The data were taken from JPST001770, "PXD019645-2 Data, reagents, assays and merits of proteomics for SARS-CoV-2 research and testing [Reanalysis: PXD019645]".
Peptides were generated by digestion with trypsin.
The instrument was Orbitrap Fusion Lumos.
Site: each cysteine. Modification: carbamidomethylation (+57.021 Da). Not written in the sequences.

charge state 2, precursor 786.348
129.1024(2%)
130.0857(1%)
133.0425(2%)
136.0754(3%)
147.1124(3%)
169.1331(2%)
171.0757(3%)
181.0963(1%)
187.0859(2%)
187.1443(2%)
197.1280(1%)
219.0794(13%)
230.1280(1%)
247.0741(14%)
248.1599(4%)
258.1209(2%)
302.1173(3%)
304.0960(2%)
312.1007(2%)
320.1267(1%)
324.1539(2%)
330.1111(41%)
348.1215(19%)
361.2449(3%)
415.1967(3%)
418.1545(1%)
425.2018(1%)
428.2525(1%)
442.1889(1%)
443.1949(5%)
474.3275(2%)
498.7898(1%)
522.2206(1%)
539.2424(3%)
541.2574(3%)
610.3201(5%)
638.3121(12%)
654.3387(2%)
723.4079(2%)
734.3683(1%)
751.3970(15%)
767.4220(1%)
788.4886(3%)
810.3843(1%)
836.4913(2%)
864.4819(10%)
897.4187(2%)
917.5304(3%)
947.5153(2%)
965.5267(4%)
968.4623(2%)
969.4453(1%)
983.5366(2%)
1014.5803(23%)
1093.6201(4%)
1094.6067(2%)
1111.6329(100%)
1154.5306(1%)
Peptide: AWCWASYLEEEK
Est. probability: 0.90
Lower-ranked matches: none close
Modified residues: only the fixed ones
Elemental formula: C72H98N16O22S
Share of listed intensity explained: 6%
Observed mass: 1570.681 Da
Order taken from the database: A1-W2, Y7-E11
Explained peaks:
129.1024 → y1-H2O+
130.0857 → y1-NH3+
133.0425 → imm C(cam)
136.0754 → imm Y
147.1124 → y1+
230.1280 → a2+
258.1209 → b2+
418.1545 → b3+
810.3843 → y6+
897.4187 → y7+
968.4623 → y8+
1154.5306 → y9+